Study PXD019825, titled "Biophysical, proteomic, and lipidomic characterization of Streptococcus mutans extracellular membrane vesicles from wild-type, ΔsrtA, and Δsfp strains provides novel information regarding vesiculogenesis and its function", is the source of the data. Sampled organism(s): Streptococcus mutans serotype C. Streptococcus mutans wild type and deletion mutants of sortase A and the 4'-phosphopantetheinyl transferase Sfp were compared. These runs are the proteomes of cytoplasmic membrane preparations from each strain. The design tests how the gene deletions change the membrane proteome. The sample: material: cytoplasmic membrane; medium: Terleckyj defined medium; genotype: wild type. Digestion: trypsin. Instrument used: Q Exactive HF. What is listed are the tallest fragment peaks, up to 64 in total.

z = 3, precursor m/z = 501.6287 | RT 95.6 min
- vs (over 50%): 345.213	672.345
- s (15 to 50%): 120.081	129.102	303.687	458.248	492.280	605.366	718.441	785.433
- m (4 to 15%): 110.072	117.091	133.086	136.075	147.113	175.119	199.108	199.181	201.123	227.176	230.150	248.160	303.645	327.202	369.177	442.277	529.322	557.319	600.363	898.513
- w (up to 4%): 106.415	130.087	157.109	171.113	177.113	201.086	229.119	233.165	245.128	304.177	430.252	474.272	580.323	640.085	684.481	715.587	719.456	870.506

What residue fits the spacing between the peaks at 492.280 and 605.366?
The gap comes to 113.086. The residue that fits is leucine or isoleucine (L/I), residue mass 113.084.

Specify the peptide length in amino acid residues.
The peptide has 13 residues.

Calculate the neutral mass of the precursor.
That works out to 1501.864 Da: (m/z − 1.00728) × 3.

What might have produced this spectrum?
RFPGVDILLFPTK, 99%

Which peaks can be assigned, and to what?
imm. F at 120.08, y_1-H2O at 129.10, y_1-NH3 at 130.09, y_1 at 147.11, int. PT-CO at 171.11, int. PT at 199.11, int. IL-CO at 199.18, int. DI-CO at 201.12, int. IL at 227.18, int. DI at 229.12, y_2-H2O at 230.15, int. FP at 245.13, y_2 at 248.16, b_2 at 304.18, y_3-H2O at 327.20, y_3 at 345.21, int. PGVD at 369.18, a_4 at 430.25, b_4 at 458.25, y_4-H2O at 474.27, y_4 at 492.28, a_5 at 529.32, b_5 at 557.32, y_5 at 605.37, b_6 at 672.35, b_7 at 785.43, b_8 at 898.51

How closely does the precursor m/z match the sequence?
Compared with the calculated m/z (501.6292), the error amounts to -0.9 ppm.